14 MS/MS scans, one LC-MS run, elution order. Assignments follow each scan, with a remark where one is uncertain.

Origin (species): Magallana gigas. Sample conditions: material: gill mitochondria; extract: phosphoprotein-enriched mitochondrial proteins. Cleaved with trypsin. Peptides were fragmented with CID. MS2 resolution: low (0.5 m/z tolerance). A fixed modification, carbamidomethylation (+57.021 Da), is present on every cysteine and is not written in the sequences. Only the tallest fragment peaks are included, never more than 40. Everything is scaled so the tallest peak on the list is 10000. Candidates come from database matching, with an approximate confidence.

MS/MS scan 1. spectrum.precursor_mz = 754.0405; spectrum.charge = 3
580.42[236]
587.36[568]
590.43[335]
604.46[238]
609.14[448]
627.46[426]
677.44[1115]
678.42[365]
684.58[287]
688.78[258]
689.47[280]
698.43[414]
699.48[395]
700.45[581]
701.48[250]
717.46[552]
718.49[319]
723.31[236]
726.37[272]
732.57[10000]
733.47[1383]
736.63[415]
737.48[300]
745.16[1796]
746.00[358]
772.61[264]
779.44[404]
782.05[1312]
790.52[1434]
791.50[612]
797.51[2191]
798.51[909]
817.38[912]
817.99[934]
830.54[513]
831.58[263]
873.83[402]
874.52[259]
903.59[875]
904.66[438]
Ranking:
- LASEIIAVSCGPQQCQETLR | probable, 90%
Molecular formula: C93H158N28O33S2 | Explained intensity: 48% | Measured neutral mass: 2259.100 Da
Assigned peaks: b6 (627.46) | b7 (698.43) | y12++ (732.57) | y13++ (782.05) | b8 (797.51) | b8 isotope (798.51) | y14++ (817.38)

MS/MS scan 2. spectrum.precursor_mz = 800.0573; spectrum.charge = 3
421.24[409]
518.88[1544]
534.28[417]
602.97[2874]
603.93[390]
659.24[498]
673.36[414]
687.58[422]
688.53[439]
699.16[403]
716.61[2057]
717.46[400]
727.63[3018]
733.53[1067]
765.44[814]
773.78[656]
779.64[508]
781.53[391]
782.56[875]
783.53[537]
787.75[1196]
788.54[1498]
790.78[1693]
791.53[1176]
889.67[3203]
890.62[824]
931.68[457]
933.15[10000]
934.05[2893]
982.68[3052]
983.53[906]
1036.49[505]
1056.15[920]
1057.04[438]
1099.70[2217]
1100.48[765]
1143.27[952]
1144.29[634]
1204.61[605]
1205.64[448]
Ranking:
- ISSFVSWCGGLPAPEHSNSPIR | secure, 99%
Molecular formula: C106H160N30O32S | Explained intensity: 64% | Measured neutral mass: 2397.150 Da
Assigned peaks: y9++ (518.88) | b5 (534.28) | y11++ (602.97) | y12++ (659.24) | y6 (673.36) | y14++ (716.61) | y20-H2O+++ (727.63) | y20+++ (733.53) | y16++ (889.67) | y17++ (933.15) | y18++ (982.68) | y9 (1036.49) | b20++ or y19++ (1056.15) | y20++ (1099.70) | y21++ (1143.27) | y11 (1204.61) | y11 isotope (1205.64)

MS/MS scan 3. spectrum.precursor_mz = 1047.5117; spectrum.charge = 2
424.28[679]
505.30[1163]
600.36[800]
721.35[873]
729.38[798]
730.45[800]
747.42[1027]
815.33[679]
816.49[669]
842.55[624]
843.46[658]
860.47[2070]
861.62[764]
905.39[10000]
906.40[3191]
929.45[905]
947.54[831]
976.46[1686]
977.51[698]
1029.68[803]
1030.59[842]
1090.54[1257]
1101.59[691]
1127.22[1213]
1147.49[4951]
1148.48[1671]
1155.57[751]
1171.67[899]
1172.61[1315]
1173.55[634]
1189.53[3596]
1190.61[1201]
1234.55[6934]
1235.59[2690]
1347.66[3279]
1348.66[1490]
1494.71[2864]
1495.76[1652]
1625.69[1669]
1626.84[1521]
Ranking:
- LGGQLMFLSGNAPSSEAGETK | secure, 99%
Molecular formula: C89H144N24O32S | Explained intensity: 92% | Measured neutral mass: 2093.009 Da
Assigned peaks: y5 (505.30) | b6 (600.36) | y7 (721.35) | b7-H2O (729.38) | b7-NH3 (730.45) | b7 (747.42) | b8-H2O (842.55) | b8-NH3 (843.46) | b8 (860.47) | b8 isotope (861.62) | y9 (905.39) | y9 isotope (906.40) | b9-H2O (929.45) | b9 (947.54) | y10 (976.46) | y10 isotope (977.51) | y11 (1090.54) | b11-NH3 (1101.59) | y12 (1147.49) | y12 isotope (1148.48) | b12-H2O (1171.67) | b12-NH3 (1172.61) | b12-NH3 isotope (1173.55) | b12 (1189.53) | b12 isotope (1190.61) | y13 (1234.55) | y13 isotope (1235.59) | y14 (1347.66) | y14 isotope (1348.66) | y15 (1494.71) | y15 isotope (1495.76) | y16 (1625.69) | y16 isotope (1626.84)

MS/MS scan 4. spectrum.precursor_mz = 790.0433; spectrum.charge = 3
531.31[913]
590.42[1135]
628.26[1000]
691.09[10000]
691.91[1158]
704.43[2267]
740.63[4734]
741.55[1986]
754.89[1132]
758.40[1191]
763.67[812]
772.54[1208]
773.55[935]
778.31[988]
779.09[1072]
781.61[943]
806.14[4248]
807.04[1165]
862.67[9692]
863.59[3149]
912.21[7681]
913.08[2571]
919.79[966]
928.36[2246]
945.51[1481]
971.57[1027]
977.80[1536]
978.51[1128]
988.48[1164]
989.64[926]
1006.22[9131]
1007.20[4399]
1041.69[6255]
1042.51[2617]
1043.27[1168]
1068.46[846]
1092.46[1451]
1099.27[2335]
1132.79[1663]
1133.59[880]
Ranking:
- NGDAGMVLMVPSKPMCVEAFSK | secure, 99%
Molecular formula: C101H166N26O31S4 | Explained intensity: 61% | Measured neutral mass: 2367.108 Da
Assigned peaks: b7-NH3 (628.26) | y12++ (691.09) | y13++ (740.63) | b8 (758.40) | y14++ (806.14) | y15++ (862.67) | y16++ (912.21) | y8 (971.57) | y17++ (977.80) | b10 (988.48) | b10 isotope (989.64) | y18++ (1006.22) | y19++ (1041.69) | y9 (1068.46) | y20++ (1099.27)

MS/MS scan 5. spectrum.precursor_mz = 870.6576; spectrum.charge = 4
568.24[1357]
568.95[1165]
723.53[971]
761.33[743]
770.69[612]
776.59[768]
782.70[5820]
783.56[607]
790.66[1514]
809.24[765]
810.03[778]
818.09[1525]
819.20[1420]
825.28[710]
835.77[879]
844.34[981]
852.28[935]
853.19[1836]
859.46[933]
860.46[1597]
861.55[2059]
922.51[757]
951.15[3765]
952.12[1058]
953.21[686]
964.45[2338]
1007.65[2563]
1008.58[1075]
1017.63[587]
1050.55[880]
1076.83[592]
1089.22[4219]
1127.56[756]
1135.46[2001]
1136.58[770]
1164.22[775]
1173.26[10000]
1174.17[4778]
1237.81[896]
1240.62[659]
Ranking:
- FRCPEAVFQPSFLGMESSGIHETTYNSIM[+15.9949]K | outside chance, 35%
- FRCPEAVFQPSFLGM[+15.9949]ESSGIHETTYNSIMK | outside chance, 25%
Measured neutral mass: 3478.601 Da
Assigned peaks for the leading candidate: b9++ (568.24) | b6 (761.33) | y21+++ (782.70) | b13++ (790.66) | y22+++ (825.28) | b7 (860.46) | y16++ (922.51) | y17++ (951.15) | y18++ or b8 (1007.65) | b9 (1135.46) | b9 isotope (1136.58) | y21-H2O++ (1164.22) | y21++ (1173.26)

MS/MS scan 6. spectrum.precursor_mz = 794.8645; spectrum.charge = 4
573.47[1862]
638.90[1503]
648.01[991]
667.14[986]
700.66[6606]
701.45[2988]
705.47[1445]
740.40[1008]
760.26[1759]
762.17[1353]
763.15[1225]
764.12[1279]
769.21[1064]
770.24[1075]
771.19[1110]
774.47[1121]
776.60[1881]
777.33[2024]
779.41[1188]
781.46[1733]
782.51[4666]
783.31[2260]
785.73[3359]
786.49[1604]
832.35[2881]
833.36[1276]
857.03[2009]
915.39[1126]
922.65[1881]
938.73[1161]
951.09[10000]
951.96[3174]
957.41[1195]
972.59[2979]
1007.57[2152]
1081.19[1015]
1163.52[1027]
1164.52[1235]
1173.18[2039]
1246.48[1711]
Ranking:
- CPEAVFQPSFLGMESSGIHETTYNSIM[+15.9949]K | favoured, 75%
- CPEAVFQPSFLGM[+15.9949]ESSGIHETTYNSIMK | outside chance, 15%
Measured neutral mass: 3175.429 Da
Assigned peaks for the leading candidate: y12++ (705.47) | y6 (771.19) | y21+++ (782.51) | b7 (832.35) | b7 isotope (833.36) | y15++ (857.03) | y16++ (922.65) | y17++ (951.09) | y18++ (1007.57) | y19++ (1081.19) | b10 (1163.52) | y21++ (1173.18)

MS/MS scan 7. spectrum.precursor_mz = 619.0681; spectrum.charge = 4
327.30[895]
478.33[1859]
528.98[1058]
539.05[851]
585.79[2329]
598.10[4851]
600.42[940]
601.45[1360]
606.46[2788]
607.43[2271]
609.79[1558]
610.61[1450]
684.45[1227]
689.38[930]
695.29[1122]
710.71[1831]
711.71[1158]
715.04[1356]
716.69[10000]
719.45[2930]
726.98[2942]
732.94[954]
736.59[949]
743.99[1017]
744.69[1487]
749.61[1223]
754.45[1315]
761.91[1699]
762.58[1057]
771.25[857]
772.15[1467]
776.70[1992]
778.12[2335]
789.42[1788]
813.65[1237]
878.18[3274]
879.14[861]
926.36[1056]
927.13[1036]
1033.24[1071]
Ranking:
- AAAIPVVSQDDKTAEEEIQSLMK | probable, 90%
Molecular formula: C105H177N27O39S | Explained intensity: 43% | Measured neutral mass: 2472.243 Da
Assigned peaks: b4 (327.30) | y4 (478.33) | b12++ (598.10) | y5 (606.46) | y19+++ (716.69) | y6 (719.45) | y21+++ (778.12) | b16++ (813.65) | b17++ (878.18) | b20-H2O++ (1033.24)

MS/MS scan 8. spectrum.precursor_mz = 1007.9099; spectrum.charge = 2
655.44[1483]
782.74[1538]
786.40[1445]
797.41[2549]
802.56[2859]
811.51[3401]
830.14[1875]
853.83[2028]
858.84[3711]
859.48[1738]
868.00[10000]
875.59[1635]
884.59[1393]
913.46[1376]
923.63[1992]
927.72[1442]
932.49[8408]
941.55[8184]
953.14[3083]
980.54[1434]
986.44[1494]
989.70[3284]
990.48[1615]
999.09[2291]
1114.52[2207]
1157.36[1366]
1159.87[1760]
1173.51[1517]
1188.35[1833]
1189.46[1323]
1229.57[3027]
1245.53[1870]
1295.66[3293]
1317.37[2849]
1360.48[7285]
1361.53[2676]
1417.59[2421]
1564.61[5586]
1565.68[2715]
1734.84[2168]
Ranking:
- KPEPESESDDDMGFGLFD | secure, 99%
Molecular formula: C86H123N19O35S | Explained intensity: 52% | Measured neutral mass: 2013.805 Da
Assigned peaks: y6 (655.44) | y7 (786.40) | b7 (797.41) | b15++ (811.51) | b16++ (868.00) | b8 (884.59) | b17++ (941.55) | precursor-H2O++ (999.09) | b10 (1114.52) | b11 (1229.57) | b12 (1360.48) | b12 isotope (1361.53) | b13 (1417.59) | b14 (1564.61) | b14 isotope (1565.68) | b16 (1734.84)

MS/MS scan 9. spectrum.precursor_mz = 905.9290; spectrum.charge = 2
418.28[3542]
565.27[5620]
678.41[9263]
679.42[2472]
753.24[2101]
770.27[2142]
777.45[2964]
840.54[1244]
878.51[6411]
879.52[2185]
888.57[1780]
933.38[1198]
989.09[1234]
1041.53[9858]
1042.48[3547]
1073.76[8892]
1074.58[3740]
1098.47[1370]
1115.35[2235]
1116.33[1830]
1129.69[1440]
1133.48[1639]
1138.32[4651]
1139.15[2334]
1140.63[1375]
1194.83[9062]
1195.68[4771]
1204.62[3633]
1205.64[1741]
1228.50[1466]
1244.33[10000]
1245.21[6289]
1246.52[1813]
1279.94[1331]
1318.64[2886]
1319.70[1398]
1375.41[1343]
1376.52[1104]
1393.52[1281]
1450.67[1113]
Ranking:
- MTEMNYYTVLFGVSR | secure, 99%
Molecular formula: C81H123N19O24S2 | Explained intensity: 55% | Measured neutral mass: 1809.843 Da
Assigned peaks: y4 (418.28) | y5 (565.27) | y6 (678.41) | y6 isotope (679.42) | b6-NH3 (753.24) | b6 (770.27) | y7 (777.45) | y14++ (840.54) | y8 (878.51) | y8 isotope (879.52) | b7 (933.38) | y9 (1041.53) | y9 isotope (1042.48) | b9-H2O (1115.35) | b9-H2O isotope (1116.33) | b9 (1133.48) | y10 (1204.62) | y10 isotope (1205.64) | b10-H2O (1228.50) | b10 (1246.52) | y11 (1318.64) | y11 isotope (1319.70) | b11 (1393.52) | b12 (1450.67)

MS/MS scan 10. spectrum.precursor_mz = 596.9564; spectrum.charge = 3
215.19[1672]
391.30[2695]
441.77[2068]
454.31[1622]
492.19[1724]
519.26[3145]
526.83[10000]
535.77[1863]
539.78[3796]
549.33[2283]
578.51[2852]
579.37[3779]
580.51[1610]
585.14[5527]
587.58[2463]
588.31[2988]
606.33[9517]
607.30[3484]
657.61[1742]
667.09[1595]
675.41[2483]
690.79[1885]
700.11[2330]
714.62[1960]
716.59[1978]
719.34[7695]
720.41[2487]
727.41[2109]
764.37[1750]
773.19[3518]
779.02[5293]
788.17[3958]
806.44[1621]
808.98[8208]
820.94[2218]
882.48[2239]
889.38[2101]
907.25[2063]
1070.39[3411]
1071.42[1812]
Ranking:
- VDELSMMTYLSQFPK | secure, 99%
Molecular formula: C80H125N17O25S2 | Explained intensity: 64% | Measured neutral mass: 1787.847 Da
Assigned peaks: b2 (215.19) | y3 (391.30) | y7++ (441.77) | b8++ (454.31) | y8++ (492.19) | y4 (519.26) | b9-H2O++ (526.83) | b9++ (535.77) | y5-H2O (588.31) | y5 (606.33) | y5 isotope (607.30) | y11++ (667.09) | b6 (675.41) | b12-H2O++ (690.79) | b12++ (700.11) | y6 (719.34) | y6 isotope (720.41) | b13-H2O++ (764.37) | b13++ (773.19) | y13++ (788.17) | b7 (806.44) | y7 (882.48) | b8-H2O (889.38) | b8 (907.25) | b9 (1070.39) | b9 isotope (1071.42)

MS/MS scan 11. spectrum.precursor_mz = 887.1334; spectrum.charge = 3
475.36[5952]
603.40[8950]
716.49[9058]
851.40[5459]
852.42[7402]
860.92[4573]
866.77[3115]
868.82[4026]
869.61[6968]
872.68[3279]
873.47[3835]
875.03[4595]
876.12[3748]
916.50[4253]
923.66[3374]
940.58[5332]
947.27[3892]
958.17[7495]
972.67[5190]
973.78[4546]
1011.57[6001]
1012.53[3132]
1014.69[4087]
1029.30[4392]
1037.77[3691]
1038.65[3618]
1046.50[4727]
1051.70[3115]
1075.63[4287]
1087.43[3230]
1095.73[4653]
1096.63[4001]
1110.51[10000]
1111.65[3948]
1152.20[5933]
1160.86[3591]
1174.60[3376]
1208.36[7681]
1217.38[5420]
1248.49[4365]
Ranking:
- ILILDEATAAVDMETDELIQNTIK | secure, 99%
Molecular formula: C115H195N27O42S | Explained intensity: 41% | Measured neutral mass: 2658.378 Da
Assigned peaks: y4 (475.36) | y5 (603.40) | y6 (716.49) | b16++ (851.40) | y15++ (860.92) | b8 (869.61) | b9 (940.58) | b18++ (972.67) | b10 (1011.57) | b10 isotope (1012.53) | b19++ (1029.30) | y19++ (1046.50) | y21++ (1160.86) | y10 (1174.60) | y22++ (1217.38)

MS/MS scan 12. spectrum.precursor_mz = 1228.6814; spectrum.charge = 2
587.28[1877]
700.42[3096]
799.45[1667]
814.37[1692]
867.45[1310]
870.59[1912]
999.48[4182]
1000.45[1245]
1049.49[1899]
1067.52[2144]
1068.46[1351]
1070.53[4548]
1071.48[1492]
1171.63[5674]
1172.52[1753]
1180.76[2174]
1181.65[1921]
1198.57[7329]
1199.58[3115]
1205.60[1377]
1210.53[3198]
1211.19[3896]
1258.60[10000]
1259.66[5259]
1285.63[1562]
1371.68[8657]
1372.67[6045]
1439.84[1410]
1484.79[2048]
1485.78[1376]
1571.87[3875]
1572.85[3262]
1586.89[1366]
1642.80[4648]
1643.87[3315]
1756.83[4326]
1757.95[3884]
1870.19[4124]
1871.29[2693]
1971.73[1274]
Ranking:
- TAIVDASGVASLLSTAEAVITEIPK | secure, 99%
Molecular formula: C108H186N26O38 | Explained intensity: 82% | Measured neutral mass: 2455.348 Da
Assigned peaks: y5 (587.28) | y6 (700.42) | y7 (799.45) | b9 (814.37) | b10-H2O (867.45) | y8 (870.59) | y9 (999.48) | y9 isotope (1000.45) | b12-H2O (1067.52) | b12-H2O isotope (1068.46) | y10 (1070.53) | y10 isotope (1071.48) | y11 (1171.63) | y11 isotope (1172.52) | b13 (1198.57) | b13 isotope (1199.58) | y12 (1258.60) | y12 isotope (1259.66) | b14 (1285.63) | y13 (1371.68) | y13 isotope (1372.67) | b16-H2O (1439.84) | y14 (1484.79) | y14 isotope (1485.78) | y15 (1571.87) | y15 isotope (1572.85) | b17 (1586.89) | y16 (1642.80) | y16 isotope (1643.87) | b19 (1756.83) | b19 isotope (1757.95)

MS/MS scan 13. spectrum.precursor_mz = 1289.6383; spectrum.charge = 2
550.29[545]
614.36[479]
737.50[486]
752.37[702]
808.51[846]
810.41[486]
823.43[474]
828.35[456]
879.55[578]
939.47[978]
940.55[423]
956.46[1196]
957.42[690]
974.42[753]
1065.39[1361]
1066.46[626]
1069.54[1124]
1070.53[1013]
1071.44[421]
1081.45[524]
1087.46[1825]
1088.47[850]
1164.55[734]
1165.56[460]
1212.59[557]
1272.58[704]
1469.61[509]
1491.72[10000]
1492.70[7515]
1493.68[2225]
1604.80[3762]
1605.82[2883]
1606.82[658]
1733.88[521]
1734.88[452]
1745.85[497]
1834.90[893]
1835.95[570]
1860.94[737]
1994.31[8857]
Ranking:
- QLMEELTELPVMVELASDFLDR | probable, 90%
Molecular formula: C113H184N26O38S2 | Explained intensity: 65% | Measured neutral mass: 2577.262 Da
Assigned peaks: y4 (550.29) | b5-NH3 (614.36) | y13-H2O++ (737.50) | y6 (752.37) | y7 (823.43) | b7-NH3 (828.35) | b8-H2O (956.46) | b8 (974.42) | y9 (1065.39) | y9 isotope (1066.46) | b9-H2O (1069.54) | b9 (1087.46) | b9 isotope (1088.47) | y10 (1164.55) | y10 isotope (1165.56) | y13 (1491.72) | y13 isotope (1492.70) | y14 (1604.80) | y14 isotope (1605.82) | y15 (1733.88) | y15 isotope (1734.88) | y16 (1834.90) | y16 isotope (1835.95)

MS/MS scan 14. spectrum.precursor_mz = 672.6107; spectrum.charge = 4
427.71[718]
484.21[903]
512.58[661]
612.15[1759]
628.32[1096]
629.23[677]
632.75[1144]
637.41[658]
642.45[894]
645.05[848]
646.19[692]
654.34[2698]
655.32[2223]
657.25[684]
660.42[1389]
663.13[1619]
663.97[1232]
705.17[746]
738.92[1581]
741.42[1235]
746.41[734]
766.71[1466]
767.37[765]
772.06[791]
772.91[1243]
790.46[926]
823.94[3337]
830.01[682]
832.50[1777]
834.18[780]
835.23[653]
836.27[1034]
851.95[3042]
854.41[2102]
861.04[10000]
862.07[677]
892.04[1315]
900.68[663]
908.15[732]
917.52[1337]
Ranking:
- SLQDIIAILGMDELSEEDKLTVVR | probable, 90%
Molecular formula: C116H199N29O41S | Explained intensity: 38% | Measured neutral mass: 2686.414 Da
Assigned peaks: y16+++ (612.15) | y11++ (645.05) | b7 (741.42) | y14++ (832.50) | y15-H2O++ (851.95) | b8 (854.41) | y15++ (861.04) | y16++ (917.52)